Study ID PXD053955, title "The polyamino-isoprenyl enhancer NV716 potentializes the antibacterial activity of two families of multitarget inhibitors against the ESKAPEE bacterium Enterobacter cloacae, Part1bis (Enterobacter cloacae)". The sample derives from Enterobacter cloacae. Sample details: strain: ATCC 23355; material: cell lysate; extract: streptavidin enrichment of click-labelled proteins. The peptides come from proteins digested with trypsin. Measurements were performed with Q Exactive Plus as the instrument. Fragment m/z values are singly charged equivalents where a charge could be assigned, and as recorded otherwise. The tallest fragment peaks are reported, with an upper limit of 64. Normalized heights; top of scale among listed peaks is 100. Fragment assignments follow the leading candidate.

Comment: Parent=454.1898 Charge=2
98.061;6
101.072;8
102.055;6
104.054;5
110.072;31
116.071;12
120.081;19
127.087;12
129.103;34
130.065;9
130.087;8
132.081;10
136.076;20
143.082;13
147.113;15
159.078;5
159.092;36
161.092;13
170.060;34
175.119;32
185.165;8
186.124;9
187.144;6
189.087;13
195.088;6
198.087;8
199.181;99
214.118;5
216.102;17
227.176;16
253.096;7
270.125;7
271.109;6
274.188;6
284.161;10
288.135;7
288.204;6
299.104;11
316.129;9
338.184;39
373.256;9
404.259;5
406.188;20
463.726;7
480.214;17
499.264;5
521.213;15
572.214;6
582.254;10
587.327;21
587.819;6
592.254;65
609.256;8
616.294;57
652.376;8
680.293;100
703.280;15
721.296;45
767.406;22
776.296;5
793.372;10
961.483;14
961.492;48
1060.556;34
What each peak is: 102.055 is Imm-E | 159.092 is Imm-W | 175.119 is y1+ | 288.135 is a2+ | 316.129 is b2+ | 406.188 is y3+ | 521.213 is y4+ | 592.254 is y5+ | 703.280 is y6-H2O+ | 721.296 is y6+
Best candidate: WEADAC[Carbamidomethyl]R (0.99)
Modified residues: carbamidomethylation on C6
Theoretical neutral mass: 906.3654 Da
Precursor error: -0.4 ppm
Share of listed intensity explained: 21%
Neutral mass: 906.365 Da
Residues the ladder does not order: A5-C6